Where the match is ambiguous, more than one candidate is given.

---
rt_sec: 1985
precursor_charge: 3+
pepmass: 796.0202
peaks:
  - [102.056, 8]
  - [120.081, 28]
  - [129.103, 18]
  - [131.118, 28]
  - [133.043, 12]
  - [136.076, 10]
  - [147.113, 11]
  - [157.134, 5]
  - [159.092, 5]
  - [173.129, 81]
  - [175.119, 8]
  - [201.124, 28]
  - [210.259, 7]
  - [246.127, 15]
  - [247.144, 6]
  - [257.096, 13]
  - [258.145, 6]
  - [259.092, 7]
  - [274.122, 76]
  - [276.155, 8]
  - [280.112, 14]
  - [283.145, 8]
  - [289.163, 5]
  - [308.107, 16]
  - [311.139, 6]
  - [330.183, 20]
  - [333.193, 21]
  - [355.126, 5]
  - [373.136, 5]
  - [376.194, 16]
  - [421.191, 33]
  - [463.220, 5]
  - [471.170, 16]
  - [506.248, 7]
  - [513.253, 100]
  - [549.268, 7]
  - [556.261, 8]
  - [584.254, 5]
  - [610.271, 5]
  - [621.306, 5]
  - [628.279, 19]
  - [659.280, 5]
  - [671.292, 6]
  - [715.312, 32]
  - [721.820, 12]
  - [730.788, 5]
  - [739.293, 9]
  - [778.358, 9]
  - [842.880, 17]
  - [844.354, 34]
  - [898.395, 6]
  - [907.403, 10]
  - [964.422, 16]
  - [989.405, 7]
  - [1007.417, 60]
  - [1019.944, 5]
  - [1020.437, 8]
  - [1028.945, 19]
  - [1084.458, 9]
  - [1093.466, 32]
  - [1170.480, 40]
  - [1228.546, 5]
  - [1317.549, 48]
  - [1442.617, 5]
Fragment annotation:
- y1 +K, 147.113
- y2 +E, 276.155
- y4 +TE, 506.248
- y10++, 671.292
- y11 +T, 1442.617
- y11++, 721.820
- y12++ +I, 778.358
- y13++ +E, 842.880
- y14++ +E, 907.403
- y15++ +N, 964.422
- y16++ +E, 1028.945
- y17++ +E, 1093.466
- b2 +SL, 201.124
- y1-H2O, 129.103
- y2-H2O, 258.145
- y14-H2O++, 898.395
- y16-H2O++, 1019.944
- y16-NH3++, 1020.437
- y17-H2O++, 1084.458
- a2, 173.129
- int EEN-H2O, 355.126
- int EEN, 373.136
- immonium E, 102.056
- immonium Y, 136.076
First choice: SLEENEEITYEREEETEEK
Estimated probability: 99%
Close rivals: none
Mods: none | Calculated monoisotopic mass: 2385.0343 Da | Intensity explained: 31% | Bonds covered: 11 of 18 | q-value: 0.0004

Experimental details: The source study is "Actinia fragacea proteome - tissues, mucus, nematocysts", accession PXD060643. Derived from Actinia fragacea. Sample details: extract: SDT buffer protein extract, trypsin digest. Digested with trypsin. Measured on Q Exactive HF (HCD).